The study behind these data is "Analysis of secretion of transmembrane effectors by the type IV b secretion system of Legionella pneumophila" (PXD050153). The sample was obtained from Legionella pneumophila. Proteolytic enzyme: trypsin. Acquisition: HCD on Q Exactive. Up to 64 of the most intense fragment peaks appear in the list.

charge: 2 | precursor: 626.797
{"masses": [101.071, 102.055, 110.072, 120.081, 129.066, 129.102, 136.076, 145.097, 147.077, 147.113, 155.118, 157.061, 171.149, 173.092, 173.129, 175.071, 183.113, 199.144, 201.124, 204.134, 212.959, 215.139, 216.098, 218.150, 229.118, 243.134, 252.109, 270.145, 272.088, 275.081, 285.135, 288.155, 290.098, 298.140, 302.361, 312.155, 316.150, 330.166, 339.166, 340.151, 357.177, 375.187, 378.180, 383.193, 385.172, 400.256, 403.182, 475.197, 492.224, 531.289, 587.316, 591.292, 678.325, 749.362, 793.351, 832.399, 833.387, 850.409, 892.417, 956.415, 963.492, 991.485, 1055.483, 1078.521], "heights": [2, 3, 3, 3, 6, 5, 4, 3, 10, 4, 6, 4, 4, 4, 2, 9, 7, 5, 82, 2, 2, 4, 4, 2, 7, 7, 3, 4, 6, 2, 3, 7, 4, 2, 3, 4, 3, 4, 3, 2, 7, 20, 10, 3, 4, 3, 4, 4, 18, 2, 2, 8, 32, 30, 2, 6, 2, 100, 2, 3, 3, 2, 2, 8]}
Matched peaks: 147.11 y1 +K; 218.15 y2 +A; 378.18 y3 +C[+57.0215]; 492.22 y4 +N; 591.29 y5 +V; 678.33 y6 +S; 749.36 y7 +A; 375.19 y7^2; 850.41 y8 +T; 963.49 y9 +I; 1078.52 y10 +D; 175.07 b2 +SS; 290.10 b3 +D; 403.18 b4 +I; 129.10 y1-H2O; 201.12 y2-NH3; 475.20 y4-NH3; 832.40 y8-H2O; 833.39 y8-NH3; 157.06 b2-H2O; 272.09 b3-H2O; 385.17 b4-H2O; 147.08 a2; 145.10 int TA-CO; 173.09 int TA; 215.14 int IT; 229.12 int DI; 275.08 int NC[+57.0215]; 298.14 int SDI-H2O; 312.16 int DIT-H2O; 316.15 int SDI; 330.17 int DIT
Best match: SSDITASVNC[+57.0215]AK (0.99)
Modifications: carbamidomethylation on C10; Explained intensity: 79%; Cleavages seen: 10 of 11; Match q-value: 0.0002; Protein match: Lysozyme C (LYZ, P00698); Position in protein: 103-114; Species: Gallus gallus; Neutral mass: 1251.579 Da; Specificity: one end was not made by the enzyme; Residues whose order the peaks leave open: none